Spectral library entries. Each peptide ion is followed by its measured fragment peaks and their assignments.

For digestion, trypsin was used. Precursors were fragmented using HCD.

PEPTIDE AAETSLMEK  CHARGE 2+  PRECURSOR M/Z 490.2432
(120.081,999)
(115.087,487) <a2>
(143.082,354) <b2>
(86.097,335) <imm(L/I)>
(631.287,191)
(147.113,186) <y1>
(702.324,177)
(102.056,175) <imm(E)>
(70.066,143)
(129.103,136) <y1-H2O>
(72.082,129)
(343.209,128)
(407.196,126) <y3>
(708.362,114) <y6>
(630.286,114)
(84.081,113) <imm(K-NH3)>
(837.405,108) <y7>
(175.119,101)
(130.087,98) <y1-NH3>
(110.072,89)
(607.312,85) <y5>
(258.146,84) <y2-H2O>
(84.045,81) <imm(E-H2O)>
(701.320,79)
(195.089,74)
(276.130,74)
(87.056,72)
(177.102,70)
(88.040,69)
(458.237,68)
(129.066,67)
(255.145,66)
(191.118,60)
(335.147,57)
(74.061,55) <imm(T)>
(136.076,55)
(104.053,54) <imm(M)>
(276.156,54) <y2>
(201.087,53)
(819.392,50) <y7-H2O>
(173.092,50)
(378.141,49)
(173.129,48)
(261.160,46)
(272.172,46)
(473.231,43)
(101.072,39)
(520.281,39) <y4>
(201.124,36)
(233.166,35)
(200.140,35)
(219.113,33)
(765.295,33)
(244.166,32)
(249.099,32)
(205.098,31)
(300.120,31)
(579.221,31)
(908.435,31) <y8>
(413.205,30)
(199.181,29)
(159.092,29)
(213.087,28)
(284.162,28)
(171.077,28)
(472.254,28)
(188.103,28)
(155.082,27)
(574.267,27)
(185.092,26)
(445.720,26) <y8-H2O^2>
(615.288,25)
(248.114,25)
(167.094,25)
(431.213,25) <internal ETSL>
(462.245,25)
(178.061,24)
(261.091,24)
(272.125,24) <b3>
(112.088,23)
(158.092,22)
(240.134,22)
(229.155,22)
(198.088,21)
(231.115,20)
(573.268,19)
(86.092,19)
(159.077,18)
(266.125,18)
(216.099,18)
(304.159,18) <y5^2>
(282.107,18)
(246.181,18)
(450.180,17)
(143.093,17)
(219.150,16)
(385.211,16)
(113.071,16)
(217.137,16)
(115.095,16)
Chance of being right: 99%

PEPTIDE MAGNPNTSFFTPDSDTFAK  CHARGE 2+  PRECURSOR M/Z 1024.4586
(880.402,999) <y8>
(1128.531,517) <y10>
(981.460,409) <y9>
(212.104,383) <internal NP>
(204.087,375)
(374.150,330) <b4>
(1275.591,330) <y11>
(668.327,324) <y6>
(1362.639,318) <y12>
(313.151,290) <internal PNT>
(980.488,269)
(1464.675,250) <y13 M+1>
(1128.021,238)
(203.086,231) <b2>
(1127.030,229)
(829.376,220) <y15-NH3^2>
(1674.775,211) <y15>
(175.091,186) <a2>
(516.197,184) <internal PDSDT>
(415.145,184) <internal PDSD>
(168.066,179)
(466.265,164) <y4>
(837.884,158) <y15^2>
(147.113,156) <y1>
(1463.670,151) <y13>
(382.172,138)
(243.108,136) <internal AGN>
(1560.693,132) <y14-NH3>
(295.139,127) <internal PNT-H2O>
(1108.526,115)
(218.151,112) <y2>
(829.890,112)
(255.083,112)
(673.250,110)
(216.098,105) <internal NT>
(764.312,100)
(777.385,99)
(627.952,98)
(213.087,97) <internal PD>
(443.567,96)
(175.119,95)
(196.646,93)
(230.079,93)
(244.166,89)
(260.107,83) <b3>
(191.392,75)
(167.081,67)
Chance of being right: 99%

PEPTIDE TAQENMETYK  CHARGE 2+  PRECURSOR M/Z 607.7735
(226.119,999)
(327.166,610)
(145.097,522) <a2>
(101.072,434) <imm(Q)>
(239.095,364)
(408.225,352)
(225.043,322)
(84.045,314) <imm(E-H2O)>
(598.264,304)
(129.103,289) <y1-H2O>
(147.113,288) <y1>
(110.072,282)
(426.236,267)
(309.156,257)
(173.128,249)
(201.123,236)
(136.076,223) <imm(Y)>
(84.081,211) <imm(K-NH3)>
(167.056,191)
(299.062,185)
(914.387,180) <y7>
(120.081,170)
(175.119,165)
(198.124,165)
(310.176,159) <y2>
(589.292,151)
(1042.442,149) <y8>
(86.097,143)
(115.087,143)
(130.087,125) <y1-NH3>
(138.055,118)
(411.225,117) <y3>
(173.093,116) <b2>
(1025.421,115) <y8-NH3>
(785.351,111) <y6>
(405.208,111)
(398.239,111)
(382.208,109)
(200.104,104)
(513.223,100) <y8-NH3^2>
(258.144,96)
(477.253,90)
(283.140,85) <b3-H2O>
(87.056,79) <imm(N)>
(102.056,78) <imm(E)>
(129.067,77)
(295.104,77)
(380.231,77)
(230.114,72)
(269.107,72)
(133.043,70)
(575.277,69)
(1040.418,67)
(251.151,66)
(480.271,64)
(525.209,63)
(157.060,62)
(354.215,61)
(309.188,60)
(630.333,60)
(212.102,59)
(249.098,59)
(332.194,58)
(127.087,58)
(540.265,58) <y4>
(1043.459,57)
(472.216,55)
(91.058,54)
(329.182,54)
(522.255,54) <y4-H2O>
(512.729,54) <y8-H2O^2>
(182.080,53)
(337.187,52)
(530.436,51)
(276.155,50)
(671.307,50) <y5>
(223.108,50)
(219.115,48)
(725.685,47)
(226.042,44)
(258.887,41)
(157.134,41)
(96.139,40)
(125.540,39)
(94.079,38)
(96.095,37)
Chance of being right: 99%

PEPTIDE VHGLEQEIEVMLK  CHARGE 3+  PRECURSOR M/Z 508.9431
(129.103,999) <y1-H2O>
(120.081,966)
(619.349,698) <y5>
(237.135,617) <b2>
(147.113,549) <y1>
(294.156,540) <b3>
(260.197,507) <y2>
(536.283,451) <b5>
(391.238,438) <y3>
(793.384,394) <b7>
(490.307,381) <y4>
(407.240,361) <b4>
(229.118,349)
(732.433,343) <y6>
(318.179,338)
(664.342,330) <b6>
(714.451,316)
(110.072,314) <imm(H)>
(130.087,291) <y1-NH3>
(431.263,268)
(243.134,257)
(861.511,254)
(360.159,219) <internal EVM>
(544.347,216)
(166.061,212)
(241.082,210)
(342.203,201) <internal IEV>
(115.087,195)
(201.123,189)
(130.050,188)
(379.245,187) <a4>
(220.108,162)
(553.309,161)
(215.140,158)
(157.097,156)
(601.340,144) <y5-H2O>
(197.129,134)
(231.116,124)
(437.212,122) <internal HGLE>
(129.066,118)
(473.244,116) <internal IEVM>
(240.098,109)
(205.098,107)
(776.358,107) <b7-NH3>
(217.137,106)
(143.082,106)
(244.093,103)
(342.148,102) <internal EVM-H2O>
(159.092,101)
(636.340,101)
(258.108,100)
(199.181,97)
(183.113,96)
(801.407,95)
(308.169,91) <internal HGL>
(209.140,91) <a2>
(228.134,89)
(301.156,89)
(357.178,86)
(518.271,85) <b5-H2O>
(657.432,84)
(914.493,84)
(227.176,82)
(195.090,81)
(143.118,80)
(533.308,78)
(284.197,75)
(254.648,74)
(765.391,74) <a7>
(453.236,73)
(352.113,73)
(171.113,72)
(290.160,71)
(261.157,69)
(709.407,67)
(242.187,64) <y2-H2O>
(436.245,63)
(175.119,62)
(245.133,61)
(211.108,60)
(344.201,59) <internal VML>
(366.178,59)
(191.119,58)
(843.460,57) <y7-H2O>
(647.319,56) <b6-NH3>
(203.121,56)
(332.673,56) <b6^2>
(758.345,55)
(157.134,53)
(268.645,53) <b5^2>
(694.315,53)
(336.164,51)
(471.246,51) <internal EIEV>
(686.385,51)
(136.076,50)
(1027.573,48)
(354.165,48)
(565.271,48)
(635.838,47) <y11-H2O^2>
(372.173,47)
Chance of being right: 99%